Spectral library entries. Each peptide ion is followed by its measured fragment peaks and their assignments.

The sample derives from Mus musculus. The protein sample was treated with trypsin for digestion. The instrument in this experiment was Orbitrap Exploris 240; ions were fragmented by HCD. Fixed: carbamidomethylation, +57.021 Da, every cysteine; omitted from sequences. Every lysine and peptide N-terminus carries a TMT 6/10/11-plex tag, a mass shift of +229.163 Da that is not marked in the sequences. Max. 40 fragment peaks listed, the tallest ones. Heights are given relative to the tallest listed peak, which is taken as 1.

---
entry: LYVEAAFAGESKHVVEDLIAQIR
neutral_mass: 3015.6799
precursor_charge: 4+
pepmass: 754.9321
mz: [110.0714, 117.0701, 119.0857, 120.0810, 121.0649, 121.1013, 123.0807, 125.0599, 133.0650, 133.1014, 135.0807, 141.0912, 145.1014, 149.0963, 151.0756, 157.1014, 159.1171, 167.1069, 175.1121, 177.0913, 193.1226, 219.1383, 230.1705, 487.2998, 506.3190, 600.3841, 605.3878, 713.4682, 734.4297, 768.7488, 805.4672, 828.4954, 862.9862, 876.5044, 957.5378, 962.0480, 997.5670, 1056.6066, 1071.1008, 1155.6763]
I: [0.34, 0.26, 0.23, 1.00, 0.15, 0.19, 0.26, 0.20, 0.16, 0.25, 0.16, 0.17, 0.17, 0.25, 0.17, 0.20, 0.14, 0.16, 0.16, 0.19, 0.16, 0.15, 0.23, 0.15, 0.18, 0.15, 0.25, 0.29, 0.60, 0.13, 0.60, 0.18, 0.21, 0.78, 0.31, 0.35, 0.35, 0.53, 0.16, 0.16]
ann: ["H immonium", null, null, "F immonium", null, null, null, null, null, null, null, null, null, null, null, null, null, null, null, null, null, null, "tag ion", "y4", "b2", "y5", "b3", "y6", "b4", "b17+++", "b5", "y7", "b12++", "b6", "y8", "y15++", "y16++", "y9", "y17++", "y10"]
Reliability: 99%

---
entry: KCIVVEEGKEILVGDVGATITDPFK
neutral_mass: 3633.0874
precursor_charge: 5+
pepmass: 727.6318
mz: [117.0700, 119.0857, 121.1014, 123.0806, 125.0599, 133.1014, 135.0806, 149.0963, 151.0756, 157.1016, 175.1121, 177.0912, 187.1442, 193.1226, 230.1696, 310.7032, 376.2766, 480.3101, 523.3461, 529.8448, 594.3659, 620.3994, 620.7026, 658.3976, 696.0920, 735.4260, 748.1221, 786.1310, 786.4644, 819.4874, 836.4742, 838.4944, 862.1740, 862.5086, 889.8531, 930.5515, 987.0919, 1043.6349, 1093.1696, 1179.1942]
I: [0.09, 0.10, 0.07, 0.08, 0.08, 0.09, 0.07, 0.09, 0.07, 0.07, 0.07, 0.07, 0.09, 0.07, 0.07, 0.29, 0.20, 0.07, 0.24, 0.07, 0.07, 1.00, 0.15, 0.30, 0.39, 0.18, 0.07, 0.09, 0.81, 0.16, 0.21, 0.36, 0.07, 0.12, 0.08, 0.07, 0.09, 0.13, 0.10, 0.19]
ann: [null, null, null, null, null, null, null, null, null, null, null, null, null, null, "tag ion", "y3++", "y1", "b4++", "y2", "b5++", "b6++", "y3", "b10+++", "b11+++", "b12+++", "y4", "b14+++", null, "b15+++", "b16+++", "y5", "b17+++", "b18+++", "b18+++ isotope", null, "b10++", "b11++", "b12++", "b13++", "b15++"]
Reliability: 99%